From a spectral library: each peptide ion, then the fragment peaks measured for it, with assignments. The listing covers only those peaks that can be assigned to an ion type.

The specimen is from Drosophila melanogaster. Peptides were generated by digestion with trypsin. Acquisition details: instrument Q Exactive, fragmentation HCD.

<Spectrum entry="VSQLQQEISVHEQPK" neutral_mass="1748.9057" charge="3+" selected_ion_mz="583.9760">
<productMz>101.071 102.055 110.072 129.102 130.086 147.113 159.113 187.108 244.165 297.156 589.301 638.326 652.834 653.331 718.390 719.391 824.418 937.512 1066.556 1194.609</productMz>
<i>815 359 938 999 385 699 893 554 408 178 214 289 199 266 180 275 566 199 183 138</i>
<annotation>"imm(Q)" "imm(E)" "imm(H)" "y1-H2O+" "y1-NH3+" "y1+" "a2+" "b2+" "y2+" "b3-H2O+" "y10-NH3++" "y5+" "y11-H2O++" "y11-NH3++" "y12++" "y6-H2O+" "y7+" "y8+" "y9+" "y10+"</annotation>
</Spectrum>
How sure: near certain, 99%

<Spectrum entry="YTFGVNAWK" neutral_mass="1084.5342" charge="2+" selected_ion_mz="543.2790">
<productMz>120.081 129.102 130.086 136.076 147.113 159.092 237.123 247.107 265.118 271.140 333.191 342.178 404.226 412.187 518.272 617.339 674.359 821.431 922.486</productMz>
<i>752 223 86 999 117 100 282 57 139 40 89 49 41 70 57 29 110 130 38</i>
<annotation>"imm(F)" "y1-H2O+" "y1-NH3+" "imm(Y)" "y1+" "imm(W)" "a2+" "b2-H2O+" "b2+" "GVN internal" "y2+" "GVNA internal" "y3+" "b3+" "y4+" "y5+" "y6+" "y7+" "y8+"</annotation>
</Spectrum>
How sure: very likely, 90%

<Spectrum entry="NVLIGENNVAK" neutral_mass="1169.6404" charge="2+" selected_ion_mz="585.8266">
<productMz>102.055 129.103 130.087 147.113 186.124 214.119 218.150 310.176 327.203 423.262 731.369 827.431 844.453 957.538</productMz>
<i>59 175 77 185 999 630 60 129 302 70 385 147 228 200</i>
<annotation>"imm(E)" "y1-H2O+" "y1-NH3+" "y1+" "a2+" "b2+" "y2+" "b3-NH3+" "b3+" "b4-NH3+" "y7+" "y8-NH3+" "y8+" "y9+"</annotation>
</Spectrum>
How sure: near certain, 99%